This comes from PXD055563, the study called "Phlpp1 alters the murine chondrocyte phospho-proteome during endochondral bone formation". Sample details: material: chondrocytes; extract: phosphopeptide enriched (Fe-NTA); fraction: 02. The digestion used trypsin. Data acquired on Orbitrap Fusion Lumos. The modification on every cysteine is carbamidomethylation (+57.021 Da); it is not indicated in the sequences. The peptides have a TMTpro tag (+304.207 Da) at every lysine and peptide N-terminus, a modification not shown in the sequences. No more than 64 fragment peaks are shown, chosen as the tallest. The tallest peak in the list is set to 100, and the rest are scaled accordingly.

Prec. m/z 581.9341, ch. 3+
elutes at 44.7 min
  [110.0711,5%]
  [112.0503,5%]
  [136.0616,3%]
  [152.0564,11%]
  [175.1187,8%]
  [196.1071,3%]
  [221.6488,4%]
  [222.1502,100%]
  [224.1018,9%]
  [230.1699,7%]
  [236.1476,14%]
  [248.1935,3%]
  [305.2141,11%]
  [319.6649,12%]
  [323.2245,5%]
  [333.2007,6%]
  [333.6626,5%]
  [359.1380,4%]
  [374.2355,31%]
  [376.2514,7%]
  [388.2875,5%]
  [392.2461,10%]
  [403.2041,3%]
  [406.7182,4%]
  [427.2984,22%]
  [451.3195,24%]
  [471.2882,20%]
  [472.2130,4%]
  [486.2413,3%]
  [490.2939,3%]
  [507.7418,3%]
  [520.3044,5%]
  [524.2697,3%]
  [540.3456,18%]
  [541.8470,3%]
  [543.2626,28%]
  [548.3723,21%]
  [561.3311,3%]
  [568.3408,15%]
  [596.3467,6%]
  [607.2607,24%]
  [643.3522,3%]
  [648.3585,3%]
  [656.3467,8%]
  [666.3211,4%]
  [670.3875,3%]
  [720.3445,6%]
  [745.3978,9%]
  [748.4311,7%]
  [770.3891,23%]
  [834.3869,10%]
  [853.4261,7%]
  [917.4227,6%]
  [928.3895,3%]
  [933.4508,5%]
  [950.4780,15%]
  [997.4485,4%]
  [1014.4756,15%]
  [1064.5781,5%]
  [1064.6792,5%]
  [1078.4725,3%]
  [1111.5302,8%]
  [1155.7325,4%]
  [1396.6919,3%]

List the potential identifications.
S[Phospho]PPPM[Oxidation]NLGM[Oxidation]NNR (99%)

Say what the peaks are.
{"175.12": "y1", "403.20": "y3", "607.26": "y5", "720.34": "y6", "834.39": "y7", "1078.47": "y9", "472.21": "b1", "666.32": "b3", "486.24": "y4-CH4SO", "543.26": "y5-CH4SO", "656.35": "y6-CH4SO", "770.39": "y7-CH4SO", "917.42": "y8-CH4SO", "1014.48": "y9-CH4SO", "1111.53": "y10-CH4SO", "471.29": "b2-H3PO4", "568.34": "b3-H3PO4", "305.21": "intact tag"}

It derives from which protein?
Myocyte-specific enhancer factor 2C (Mef2c, Q8CFN5), residues 240 to 251.

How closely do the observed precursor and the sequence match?
The m/z should be 581.9341 in theory, so the error is -0.1 ppm.

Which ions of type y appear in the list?
y1, y3, y5, y6, y7 and y9.